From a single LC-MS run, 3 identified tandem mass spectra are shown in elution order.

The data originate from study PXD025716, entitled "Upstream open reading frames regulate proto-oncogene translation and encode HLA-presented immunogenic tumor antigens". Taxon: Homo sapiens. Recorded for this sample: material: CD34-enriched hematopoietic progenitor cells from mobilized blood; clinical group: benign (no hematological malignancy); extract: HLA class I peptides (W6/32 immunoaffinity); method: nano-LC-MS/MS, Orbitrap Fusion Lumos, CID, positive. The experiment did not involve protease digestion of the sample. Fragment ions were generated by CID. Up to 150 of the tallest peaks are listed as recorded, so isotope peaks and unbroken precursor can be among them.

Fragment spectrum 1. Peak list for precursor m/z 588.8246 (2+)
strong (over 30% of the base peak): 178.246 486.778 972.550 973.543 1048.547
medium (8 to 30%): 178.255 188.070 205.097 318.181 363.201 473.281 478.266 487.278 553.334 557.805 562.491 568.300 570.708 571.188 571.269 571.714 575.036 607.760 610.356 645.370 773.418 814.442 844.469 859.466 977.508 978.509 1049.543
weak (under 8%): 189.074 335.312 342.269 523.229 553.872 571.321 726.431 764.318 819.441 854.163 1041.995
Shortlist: {"KAYGPKVDIW": "very high"}
Molecular formula: C57H85N13O14
Monoisotopic mass: 1175.6339 Da
Error: +0.6 ppm
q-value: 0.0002
Order not shown by the fragments: G4-K6, V7-D8
Peaks accounted for: 205.10 (y1), 318.18 (y2), 814.44 (y7), 977.51 (y8), 1048.55 (y9), 363.20 (b3), 645.37 (b6), 859.47 (b8), 972.55 (b9), 486.78 (b9^2), 726.43 (b7-H2O), 478.27 (b9-NH3^2), 553.33 (internal PKVDI), 487.28 (b9^2 iso1), 978.51 (y8 iso1), 1049.54 (y9 iso1)

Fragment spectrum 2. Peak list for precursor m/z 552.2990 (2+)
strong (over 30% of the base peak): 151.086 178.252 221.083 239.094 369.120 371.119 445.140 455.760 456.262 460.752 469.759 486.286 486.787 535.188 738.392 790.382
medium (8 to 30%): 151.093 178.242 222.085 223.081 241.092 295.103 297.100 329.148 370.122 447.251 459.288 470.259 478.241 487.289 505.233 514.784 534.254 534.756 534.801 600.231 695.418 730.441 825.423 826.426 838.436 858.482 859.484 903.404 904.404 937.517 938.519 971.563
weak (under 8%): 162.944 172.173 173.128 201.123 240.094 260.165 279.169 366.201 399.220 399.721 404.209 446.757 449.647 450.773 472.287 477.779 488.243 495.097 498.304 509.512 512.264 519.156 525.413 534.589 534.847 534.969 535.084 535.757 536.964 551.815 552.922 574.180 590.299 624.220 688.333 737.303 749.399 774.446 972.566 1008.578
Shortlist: {"HKPDFISLF": "high"}
Molecular formula: C54H78N12O13
Monoisotopic mass: 1102.5811 Da
Error: +2.1 ppm
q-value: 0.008
Order not shown by the fragments: H1-K2, P3-D4, F5-I6
Peaks accounted for: 279.17 (y2), 366.20 (y3), 838.44 (y7), 478.24 (b4), 738.39 (b6), 825.42 (b7), 938.52 (b8), 469.76 (b8^2), 404.21 (b7-H2O^2), 460.75 (b8-H2O^2), 470.26 (b8^2 iso1), 826.43 (b7 iso1)

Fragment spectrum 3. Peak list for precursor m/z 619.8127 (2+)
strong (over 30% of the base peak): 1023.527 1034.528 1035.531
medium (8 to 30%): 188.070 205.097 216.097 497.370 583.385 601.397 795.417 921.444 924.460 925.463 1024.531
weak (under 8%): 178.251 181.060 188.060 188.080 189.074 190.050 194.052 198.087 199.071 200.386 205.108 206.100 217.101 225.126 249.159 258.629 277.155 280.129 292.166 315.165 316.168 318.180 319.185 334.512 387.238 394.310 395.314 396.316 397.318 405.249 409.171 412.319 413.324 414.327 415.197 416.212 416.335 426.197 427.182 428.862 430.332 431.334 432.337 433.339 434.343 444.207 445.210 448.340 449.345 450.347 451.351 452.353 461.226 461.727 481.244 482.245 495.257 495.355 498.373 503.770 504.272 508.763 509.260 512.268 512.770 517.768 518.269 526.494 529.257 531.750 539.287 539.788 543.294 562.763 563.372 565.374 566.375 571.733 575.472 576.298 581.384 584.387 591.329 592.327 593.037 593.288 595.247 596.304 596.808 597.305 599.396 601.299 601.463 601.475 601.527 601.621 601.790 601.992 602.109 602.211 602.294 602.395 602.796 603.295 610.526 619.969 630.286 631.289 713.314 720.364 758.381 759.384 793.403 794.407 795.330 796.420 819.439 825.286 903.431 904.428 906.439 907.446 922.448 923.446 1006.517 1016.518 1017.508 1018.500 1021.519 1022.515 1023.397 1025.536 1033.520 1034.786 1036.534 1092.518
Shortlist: {"SQVEWKYIW": "very high"}
Molecular formula: C61H83N13O15
Monoisotopic mass: 1237.6132 Da
Error: -1.9 ppm
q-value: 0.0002
Order not shown by the fragments: none
Peaks accounted for: 205.10 (y1), 318.18 (y2), 481.24 (y3), 795.42 (y5), 924.46 (y6), 1023.53 (y7), 512.27 (y7^2), 576.30 (y8^2), 216.10 (b2), 315.17 (b3), 444.21 (b4), 630.29 (b5), 758.38 (b6), 921.44 (b7), 461.23 (b7^2), 1034.53 (b8), 517.77 (b8^2), 591.33 (y4-H2O), 198.09 (b2-H2O), 199.07 (b2-NH3), 426.20 (b4-H2O), 427.18 (b4-NH3), 903.43 (b7-H2O), 1016.52 (b8-H2O), 1017.51 (b8-NH3), 508.76 (b8-H2O^2), 416.21 (a4), 602.29 (a5), 249.16 (internal YI-CO), 277.16 (internal YI), 292.17 (internal KY), 405.25 (internal KYI), 415.20 (internal VEW), 543.29 (internal VEWK), 206.10 (y1 iso1), 217.10 (b2 iso1), 316.17 (b3 iso1), 319.19 (y2 iso1), 445.21 (b4 iso1), 461.73 (b7^2 iso1), 482.25 (y3 iso1), 509.26 (b8-H2O^2 iso1), 512.77 (y7^2 iso1), 518.27 (b8^2 iso1), 592.33 (y4-H2O iso1), 603.30 (a5 iso1), 631.29 (b5 iso1), 759.38 (b6 iso1), 796.42 (y5 iso1), 904.43 (b7-H2O iso1), 922.45 (b7 iso1), 923.45 (b7 iso2), 925.46 (y6 iso1), 1024.53 (y7 iso1), 1025.54 (y7 iso2), 1035.53 (b8 iso1), 1036.53 (b8 iso2)